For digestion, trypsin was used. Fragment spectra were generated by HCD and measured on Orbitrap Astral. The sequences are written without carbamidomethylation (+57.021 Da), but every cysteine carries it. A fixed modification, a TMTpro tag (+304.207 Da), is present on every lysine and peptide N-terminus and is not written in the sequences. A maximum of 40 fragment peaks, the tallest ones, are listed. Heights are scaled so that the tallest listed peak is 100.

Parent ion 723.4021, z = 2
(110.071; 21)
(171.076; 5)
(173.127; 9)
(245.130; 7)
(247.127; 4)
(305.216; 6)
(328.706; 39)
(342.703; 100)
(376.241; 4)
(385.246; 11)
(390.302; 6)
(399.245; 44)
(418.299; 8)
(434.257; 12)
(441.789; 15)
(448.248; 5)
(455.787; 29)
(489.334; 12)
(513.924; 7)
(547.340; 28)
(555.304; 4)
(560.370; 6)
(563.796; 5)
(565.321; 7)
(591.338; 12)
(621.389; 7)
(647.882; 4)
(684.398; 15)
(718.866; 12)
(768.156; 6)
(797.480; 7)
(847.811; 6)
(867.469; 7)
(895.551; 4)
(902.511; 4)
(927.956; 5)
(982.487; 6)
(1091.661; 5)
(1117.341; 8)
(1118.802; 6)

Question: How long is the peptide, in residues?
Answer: 10 residues.

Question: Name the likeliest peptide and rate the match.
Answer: ELHLLMASLD [0.99]

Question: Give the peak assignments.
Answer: Imm-H = 110.071 | y2 = 247.127 | cleaved tag = 305.216 | b1 = 434.257 | b5++ = 455.787 | b2 = 547.340 | b8-H2O++ = 591.338 | b9-H2O++ = 647.882 | b3 = 684.398 | b4 = 797.480

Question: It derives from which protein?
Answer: Katanin p80 WD40 repeat-containing subunit B1 (KATNB1, Q9BVA0), residues 646 to 655.

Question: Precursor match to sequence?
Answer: The computed m/z is 723.4033; the error is therefore -1.7 ppm.

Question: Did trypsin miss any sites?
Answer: None.

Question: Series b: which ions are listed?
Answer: b1, b2, b3, b4 and b5.